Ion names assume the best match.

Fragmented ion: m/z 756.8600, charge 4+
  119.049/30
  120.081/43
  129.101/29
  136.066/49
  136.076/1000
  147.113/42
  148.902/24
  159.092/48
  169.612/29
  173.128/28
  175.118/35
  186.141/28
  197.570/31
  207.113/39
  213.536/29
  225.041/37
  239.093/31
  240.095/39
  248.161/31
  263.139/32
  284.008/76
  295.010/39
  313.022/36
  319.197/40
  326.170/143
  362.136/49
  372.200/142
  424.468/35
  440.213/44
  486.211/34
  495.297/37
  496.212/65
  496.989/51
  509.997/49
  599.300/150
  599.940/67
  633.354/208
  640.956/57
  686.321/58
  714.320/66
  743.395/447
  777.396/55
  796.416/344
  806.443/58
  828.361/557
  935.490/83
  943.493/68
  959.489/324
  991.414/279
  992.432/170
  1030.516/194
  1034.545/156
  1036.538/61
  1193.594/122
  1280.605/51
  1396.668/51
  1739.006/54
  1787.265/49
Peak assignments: 147.113 y(1) +K | 248.161 y(2) +T | 319.197 y(3) +A | 633.354 y(6) +SNI | 796.416 y(7) +Y | 959.489 y(8) +Y | 1030.516 y(9) +A | 1193.594 y(10) +Y | 1280.605 y(11) +S | 486.211 b(4) | 599.300 b(5) +I | 714.320 b(6) +D | 828.361 b(7) +N | 991.414 b(8) +Y | 496.212 b(8)^2+ | 129.101 y(1)-18 | 686.321 a(6) | 326.170 internal PLD | 136.076 Y immonium | 159.092 W immonium
Proposed sequence: HYQGIDNYPLDWELSYAYYSNIATK
Confidence: 99%
Modified residues: none | Bond coverage: 14 of 24 | From protein: Protein sel-1 homolog 3 (SEL1L3, Q68CR1) | Protein's organism: Homo sapiens

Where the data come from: The sample under study is from Homo sapiens. Proteins were cut into peptides with trypsin. The method of fragmentation was HCD.